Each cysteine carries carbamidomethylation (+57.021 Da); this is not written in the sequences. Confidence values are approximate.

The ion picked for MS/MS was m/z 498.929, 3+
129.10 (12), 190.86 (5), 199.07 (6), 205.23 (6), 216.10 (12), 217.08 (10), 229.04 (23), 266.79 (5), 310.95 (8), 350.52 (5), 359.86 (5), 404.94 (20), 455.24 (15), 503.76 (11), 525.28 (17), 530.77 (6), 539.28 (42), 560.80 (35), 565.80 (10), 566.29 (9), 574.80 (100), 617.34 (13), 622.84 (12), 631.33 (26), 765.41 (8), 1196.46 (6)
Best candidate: KGSRQAHSGPAALQS
ID confidence: fairly high
Chemical formula: C61H103N23O21; Residues whose order the peaks leave open: K1-H7, S8-G9, Q14-S15
Matched peaks: 216.10 [y2-H2O] | 217.08 [y2-NH3] | 455.24 [b9++] | 503.76 [b10++] | 530.77 [b11-NH3++] | 539.28 [b11++] | 565.80 [b12-H2O++] | 566.29 [b12-NH3++] | 574.80 [b12++] | 622.84 [b13-NH3++] | 631.33 [b13++] | 765.41 [b7]

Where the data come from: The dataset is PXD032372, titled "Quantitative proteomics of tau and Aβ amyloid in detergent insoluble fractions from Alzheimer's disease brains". The sample derives from Homo sapiens. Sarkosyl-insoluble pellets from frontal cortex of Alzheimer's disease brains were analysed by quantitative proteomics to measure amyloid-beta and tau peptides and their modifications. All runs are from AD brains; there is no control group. The sample: material: frontal cortex; clinical group: Alzheimer's disease. Protease used: Lys-N. Recorded with HCD fragmentation (instrument: Orbitrap Eclipse).